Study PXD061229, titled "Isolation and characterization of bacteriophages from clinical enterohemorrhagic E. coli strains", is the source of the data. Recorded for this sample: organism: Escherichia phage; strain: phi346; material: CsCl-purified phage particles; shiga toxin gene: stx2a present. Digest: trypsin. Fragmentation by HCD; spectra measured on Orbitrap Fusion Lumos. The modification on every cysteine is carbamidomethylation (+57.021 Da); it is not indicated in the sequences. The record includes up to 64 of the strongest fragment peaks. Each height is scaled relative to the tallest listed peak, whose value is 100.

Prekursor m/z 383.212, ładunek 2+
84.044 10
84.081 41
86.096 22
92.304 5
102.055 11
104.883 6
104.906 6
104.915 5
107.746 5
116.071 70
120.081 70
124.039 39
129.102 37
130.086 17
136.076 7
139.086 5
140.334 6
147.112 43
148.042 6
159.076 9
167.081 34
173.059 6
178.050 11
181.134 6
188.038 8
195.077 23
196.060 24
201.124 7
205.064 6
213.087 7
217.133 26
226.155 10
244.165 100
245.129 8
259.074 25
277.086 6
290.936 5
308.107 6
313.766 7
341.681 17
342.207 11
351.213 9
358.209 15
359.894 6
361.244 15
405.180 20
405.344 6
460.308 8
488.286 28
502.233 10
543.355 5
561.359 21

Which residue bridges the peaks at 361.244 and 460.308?
The spacing of 99.064 matches valine (V), whose residue mass is 99.068.

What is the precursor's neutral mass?
764.409 Da; that is (m/z − 1.00728) times 2.

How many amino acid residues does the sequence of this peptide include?
Length: 7 residues.

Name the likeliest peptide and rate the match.
  GM(ox)TVTIK [98%]

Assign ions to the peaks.
y1 147.112, y3 361.244, y4 460.308, y5 561.359, b2 205.064, b4 405.180, y1-H2O 129.102, y1-NH3 130.086, prec-CH4SO^2 351.213, imm. K-NH3 84.081, imm. L/I 86.096

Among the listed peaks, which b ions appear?
b2 and b4.